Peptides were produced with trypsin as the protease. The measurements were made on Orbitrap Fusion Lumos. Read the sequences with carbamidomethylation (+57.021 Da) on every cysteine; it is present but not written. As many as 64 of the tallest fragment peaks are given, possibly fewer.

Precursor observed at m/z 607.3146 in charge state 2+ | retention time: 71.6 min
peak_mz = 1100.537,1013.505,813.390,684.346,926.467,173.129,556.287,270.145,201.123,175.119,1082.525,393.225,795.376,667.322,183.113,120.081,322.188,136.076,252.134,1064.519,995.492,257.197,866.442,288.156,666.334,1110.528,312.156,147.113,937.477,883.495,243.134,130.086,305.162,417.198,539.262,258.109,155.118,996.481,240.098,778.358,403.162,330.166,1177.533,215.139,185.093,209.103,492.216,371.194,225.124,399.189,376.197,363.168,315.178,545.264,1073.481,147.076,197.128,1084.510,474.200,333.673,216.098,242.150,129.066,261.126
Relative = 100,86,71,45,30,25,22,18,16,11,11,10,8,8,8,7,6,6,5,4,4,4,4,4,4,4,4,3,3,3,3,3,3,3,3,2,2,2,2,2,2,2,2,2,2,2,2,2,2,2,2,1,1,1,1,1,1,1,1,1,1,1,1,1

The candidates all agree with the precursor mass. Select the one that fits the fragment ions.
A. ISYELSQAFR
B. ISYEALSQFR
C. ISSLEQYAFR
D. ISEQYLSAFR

C: ISSLEQYAFR. Counting the matched b and y ions gives 6 for A, 5 for B, 11 for C and 7 for D.

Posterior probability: 99%
Fragment matches:
- imm F, 120.081
- imm Y, 136.076
- a2+, 173.129
- y1+, 175.119
- b2-H2O+, 183.113
- b2+, 201.123
- int(LE-CO), 215.139
- int(LE-H2O), 225.124
- int(EQ-H2O), 240.098
- int(LE), 243.134
- int(EQ), 258.109
- b3-H2O+, 270.145
- b3+, 288.156
- y2-NH3+, 305.162
- int(SLE-H2O), 312.156
- y2+, 322.188
- int(SLE), 330.166
- int(QYA), 363.168
- int(LEQ), 371.194
- y3-NH3+, 376.197
- y3+, 393.225
- int(SSLE), 417.198
- y4-NH3+, 539.262
- y4+, 556.287
- y5-NH3+, 667.322
- y5+, 684.346
- y6-H2O+, 795.376
- y6+, 813.390
- y7+, 926.467
- y8-H2O+, 995.492
- y8-NH3+, 996.481
- y8+, 1013.505
- y9-H2O+, 1082.525
- y9+, 1100.537